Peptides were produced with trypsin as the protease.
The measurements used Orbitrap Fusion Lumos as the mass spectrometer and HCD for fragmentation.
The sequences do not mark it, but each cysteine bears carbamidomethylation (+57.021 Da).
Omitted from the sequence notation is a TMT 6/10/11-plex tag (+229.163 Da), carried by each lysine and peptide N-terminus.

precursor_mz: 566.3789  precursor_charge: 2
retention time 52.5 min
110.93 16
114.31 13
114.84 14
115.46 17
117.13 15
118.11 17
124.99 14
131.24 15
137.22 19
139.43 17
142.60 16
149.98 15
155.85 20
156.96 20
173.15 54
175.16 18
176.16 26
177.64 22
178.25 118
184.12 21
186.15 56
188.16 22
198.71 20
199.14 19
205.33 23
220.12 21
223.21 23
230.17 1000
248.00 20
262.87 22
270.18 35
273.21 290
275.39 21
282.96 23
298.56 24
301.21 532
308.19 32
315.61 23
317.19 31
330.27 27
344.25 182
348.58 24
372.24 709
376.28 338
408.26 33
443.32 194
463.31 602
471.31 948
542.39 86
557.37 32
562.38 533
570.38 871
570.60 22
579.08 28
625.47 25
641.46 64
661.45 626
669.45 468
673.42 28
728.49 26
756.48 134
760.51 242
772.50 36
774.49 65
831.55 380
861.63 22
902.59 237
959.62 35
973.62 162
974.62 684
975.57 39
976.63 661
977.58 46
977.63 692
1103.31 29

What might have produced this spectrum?
AAVVVSK (99%)

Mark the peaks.
* 230.17 = cleaved tag
* 471.31 = b3
* 570.38 = b4
* 372.24 = b2
* 661.45 = y4
* 463.31 = y2
* 562.38 = y3
* 301.21 = b1
* 669.45 = b5
* 831.55 = y6
* 376.28 = y1
* 273.21 = a1
* 760.51 = y5
* 443.32 = a3
* 344.25 = a2
* 756.48 = b6
* 542.39 = a4
* 641.46 = a5
* 270.18 = internal AVV
* 557.37 = precursor-H2O 2+
* 728.49 = a6
* 199.14 = internal VV